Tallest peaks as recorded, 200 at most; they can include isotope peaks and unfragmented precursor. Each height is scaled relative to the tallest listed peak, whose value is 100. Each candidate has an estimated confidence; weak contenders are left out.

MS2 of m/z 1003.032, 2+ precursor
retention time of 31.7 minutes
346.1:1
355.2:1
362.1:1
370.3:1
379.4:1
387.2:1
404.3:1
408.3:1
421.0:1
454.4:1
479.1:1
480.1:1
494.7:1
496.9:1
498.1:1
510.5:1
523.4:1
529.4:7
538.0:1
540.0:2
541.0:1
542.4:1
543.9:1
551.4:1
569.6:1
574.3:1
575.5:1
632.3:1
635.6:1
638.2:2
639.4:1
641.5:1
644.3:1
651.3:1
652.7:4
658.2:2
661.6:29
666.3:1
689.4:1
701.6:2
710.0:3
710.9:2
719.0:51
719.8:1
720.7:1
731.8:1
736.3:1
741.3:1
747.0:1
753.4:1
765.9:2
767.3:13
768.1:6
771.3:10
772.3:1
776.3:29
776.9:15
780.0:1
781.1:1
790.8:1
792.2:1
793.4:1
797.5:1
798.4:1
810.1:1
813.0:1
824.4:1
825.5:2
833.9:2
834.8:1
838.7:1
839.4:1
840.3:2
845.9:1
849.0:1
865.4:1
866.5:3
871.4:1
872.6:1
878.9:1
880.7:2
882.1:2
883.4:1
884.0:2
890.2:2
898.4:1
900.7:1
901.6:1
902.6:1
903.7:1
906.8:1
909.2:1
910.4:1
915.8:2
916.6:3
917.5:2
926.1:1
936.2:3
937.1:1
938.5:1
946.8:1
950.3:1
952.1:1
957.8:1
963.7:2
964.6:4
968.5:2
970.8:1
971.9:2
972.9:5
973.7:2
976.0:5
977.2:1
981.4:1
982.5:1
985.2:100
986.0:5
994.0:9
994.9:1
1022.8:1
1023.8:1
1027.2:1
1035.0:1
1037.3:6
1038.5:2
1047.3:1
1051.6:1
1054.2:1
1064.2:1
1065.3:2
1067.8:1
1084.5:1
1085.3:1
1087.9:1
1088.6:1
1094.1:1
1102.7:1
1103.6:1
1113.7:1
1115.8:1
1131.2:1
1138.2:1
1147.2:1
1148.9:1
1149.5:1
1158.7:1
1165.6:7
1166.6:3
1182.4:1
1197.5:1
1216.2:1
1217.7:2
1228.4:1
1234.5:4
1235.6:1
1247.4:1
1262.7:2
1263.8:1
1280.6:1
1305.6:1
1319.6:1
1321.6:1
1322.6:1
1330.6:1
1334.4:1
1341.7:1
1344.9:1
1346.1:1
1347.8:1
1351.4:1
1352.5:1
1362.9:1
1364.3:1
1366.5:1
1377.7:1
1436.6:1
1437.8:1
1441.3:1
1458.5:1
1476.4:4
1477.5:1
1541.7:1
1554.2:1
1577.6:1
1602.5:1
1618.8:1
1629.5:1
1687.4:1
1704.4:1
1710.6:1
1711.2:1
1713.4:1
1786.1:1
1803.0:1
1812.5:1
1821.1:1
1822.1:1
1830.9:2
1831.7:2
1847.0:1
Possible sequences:
1. [Gln->pyro-Glu]-QKVDDDRKHEIEAAIVR - 0.99
Matched intensity: 39%
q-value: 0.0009
Taxon: Homo sapiens
Neutral mass: 2004.049 Da
Labelled peaks: 529.4 -> y5+, 771.3 -> y7+, 1037.3 -> y9+, 1165.6 -> y10+, 661.6 -> y11++, 719.0 -> y12++, 776.3 -> y13++, 833.9 -> y14++, 968.5 -> b8+, 1234.5 -> b10+, 1476.4 -> b12+, 866.5 -> b15++, 915.8 -> b16++, 710.0 -> y12-H2O++, 767.3 -> y13-H2O++, 994.0 -> prec-H2O++, 772.3 -> y7+ M+1, 1166.6 -> y10+ M+1, 1235.6 -> b10+ M+1, 1477.5 -> b12+ M+1

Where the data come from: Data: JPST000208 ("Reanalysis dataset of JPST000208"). Sample species: Homo sapiens. The protease used was trypsin. Instrument = LTQ Orbitrap Velos. Low-resolution MS/MS; allow 0.5 m/z on fragment masses.